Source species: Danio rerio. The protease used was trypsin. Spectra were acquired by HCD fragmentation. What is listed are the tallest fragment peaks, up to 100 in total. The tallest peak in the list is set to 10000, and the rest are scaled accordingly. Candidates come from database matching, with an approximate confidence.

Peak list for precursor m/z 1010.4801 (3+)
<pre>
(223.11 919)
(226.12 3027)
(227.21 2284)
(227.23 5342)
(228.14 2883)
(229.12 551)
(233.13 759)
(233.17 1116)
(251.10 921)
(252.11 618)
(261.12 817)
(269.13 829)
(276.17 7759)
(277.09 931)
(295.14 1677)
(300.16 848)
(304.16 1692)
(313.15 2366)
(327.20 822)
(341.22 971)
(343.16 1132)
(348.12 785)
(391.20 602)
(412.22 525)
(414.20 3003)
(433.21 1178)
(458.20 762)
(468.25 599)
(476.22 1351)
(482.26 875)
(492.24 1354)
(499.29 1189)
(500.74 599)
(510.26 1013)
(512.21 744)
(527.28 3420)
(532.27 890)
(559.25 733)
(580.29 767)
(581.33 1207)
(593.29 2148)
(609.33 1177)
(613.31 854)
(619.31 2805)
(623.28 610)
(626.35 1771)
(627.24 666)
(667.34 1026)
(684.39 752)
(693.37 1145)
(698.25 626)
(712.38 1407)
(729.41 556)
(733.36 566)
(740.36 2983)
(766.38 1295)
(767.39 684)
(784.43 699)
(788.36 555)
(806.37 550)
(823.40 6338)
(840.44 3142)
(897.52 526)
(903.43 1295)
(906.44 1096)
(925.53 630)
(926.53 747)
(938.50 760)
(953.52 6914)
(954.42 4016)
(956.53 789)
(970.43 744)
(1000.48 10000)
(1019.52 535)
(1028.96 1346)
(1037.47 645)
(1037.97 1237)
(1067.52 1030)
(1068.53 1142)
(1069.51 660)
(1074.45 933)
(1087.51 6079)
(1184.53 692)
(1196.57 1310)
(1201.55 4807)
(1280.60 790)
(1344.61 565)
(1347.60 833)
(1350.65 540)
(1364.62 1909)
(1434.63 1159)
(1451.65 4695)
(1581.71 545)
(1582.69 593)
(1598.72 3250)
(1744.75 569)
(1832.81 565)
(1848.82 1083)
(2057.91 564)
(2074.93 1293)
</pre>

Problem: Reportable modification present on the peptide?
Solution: Negative.

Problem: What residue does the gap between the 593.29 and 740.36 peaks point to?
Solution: It works out to 147.07, which fits phenylalanine (F) (residue mass 147.07).

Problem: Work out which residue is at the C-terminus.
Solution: Arginine (R).

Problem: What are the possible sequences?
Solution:
- ADLNLVASATPQSYFSYNSPYFTTDTR (confident)

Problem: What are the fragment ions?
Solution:
internal-SY-CO	223.11
internal-PQ	226.12
internal-LN	228.14
internal-DL	229.12
internal-PY-CO	233.13
internal-SY	251.10
internal-PY	261.12
y2	276.17
internal-PQS-H2O	295.14
b3	300.16
internal-PQS	313.15
internal-NLV	327.20
internal-LNL	341.22
internal-DLN	343.16
y3	391.20
b4	414.20
internal-PQSY	476.22
y4	492.24
a5	499.29
y8²⁺	500.74
b5-NH3	510.26
internal-FSYN	512.21
b5	527.28
y5	593.29
b6-NH3	609.33
internal-PQSYF	623.28
b6	626.35
y6	740.36
b8-NH3	767.39
y7	903.43
b10-H2O	938.50
y8	1000.48
y17-NH3²⁺	1028.96
y17²⁺	1037.47
y17²⁺ M+1	1037.97
y9	1087.51
y10-NH3	1184.53
y10	1201.55
y11-NH3	1347.60
y11	1364.62
y12-NH3	1434.63
y12	1451.65
y13	1598.72
y14-NH3	1744.75
y15	1848.82

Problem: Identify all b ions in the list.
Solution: b3, b4, b5 and b6.

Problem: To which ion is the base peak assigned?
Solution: That peak, m/z 1000.48, is y8: the last 8 residues (PYFTTDTR), charge 1+.

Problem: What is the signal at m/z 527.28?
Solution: The identity of the m/z 527.28 peak is b5: the first 5 residues (ADLNL), charge 1+.